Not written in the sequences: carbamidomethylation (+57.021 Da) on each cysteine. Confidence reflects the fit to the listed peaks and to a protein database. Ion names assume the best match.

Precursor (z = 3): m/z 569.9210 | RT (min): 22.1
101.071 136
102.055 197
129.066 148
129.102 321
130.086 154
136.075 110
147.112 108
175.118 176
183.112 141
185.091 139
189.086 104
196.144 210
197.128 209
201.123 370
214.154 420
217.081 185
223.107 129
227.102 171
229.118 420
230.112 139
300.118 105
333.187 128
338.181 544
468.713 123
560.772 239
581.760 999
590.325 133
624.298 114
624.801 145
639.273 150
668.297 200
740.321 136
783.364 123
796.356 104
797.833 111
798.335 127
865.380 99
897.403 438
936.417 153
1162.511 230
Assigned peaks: 175.12 y1, 333.19 y3, 590.33 y5, 865.38 y7, 936.42 y8, 468.71 y8(2+), 1162.51 y10, 581.76 y10(2+), 639.27 y11(2+), 740.32 y13(2+), 797.83 y14(2+), 229.12 b2, 223.11 y4-17(2+), 201.12 a2, 189.09 internal DT-28, 217.08 internal DT, 227.10 internal PE, 102.06 imm(E), 798.34 y14(2+) iso1
Best candidate: IDTTDPEACDKETGR
Assignment confidence: confident, 99%
Molecular formula: C67H110N20O30S | Calculated mass: 1706.7417 Da | Precursor mass error: -0.3 ppm | Explained intensity: 49% | Cleavages seen: 9 of 14 | Protein: Laminin subunit beta-1 (LAMB1, P07942) | Species: Homo sapiens | Residues whose order the peaks leave open: P6-E7, C9-D10, K11-E12, T13-G14

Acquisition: Organism(s): Homo sapiens. These are HCD spectra.